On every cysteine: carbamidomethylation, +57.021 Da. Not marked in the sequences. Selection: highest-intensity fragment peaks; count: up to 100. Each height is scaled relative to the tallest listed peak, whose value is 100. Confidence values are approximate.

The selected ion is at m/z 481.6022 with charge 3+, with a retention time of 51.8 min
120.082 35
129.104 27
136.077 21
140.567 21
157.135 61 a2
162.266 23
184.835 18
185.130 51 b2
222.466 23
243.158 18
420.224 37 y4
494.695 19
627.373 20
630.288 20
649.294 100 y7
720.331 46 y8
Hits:
1. ALLAAVLAAGGDSSAR - 90%
Mods: none
Formula: C61H107N19O21
Precursor mass error: -2.9 ppm
Share of listed intensity explained: 55%
Taxon: Trichoplusia ni
Precursor neutral mass: 1441.785 Da
Order not fixed by the main ion series: A1-L2, L3-A8, G10-D12, S13-R16

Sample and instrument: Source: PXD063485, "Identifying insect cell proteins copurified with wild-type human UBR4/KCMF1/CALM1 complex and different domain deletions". This one is from Trichoplusia ni. Sample details: strain: High Five cells; material: purified recombinant human UBR4/KCMF1/CALM1 complex with copurified insect proteins; extract: HisTrap affinity and size-exclusion purification. Enzyme: trypsin. Fragmentation was carried out by HCD, with Orbitrap Exploris 480 as the instrument.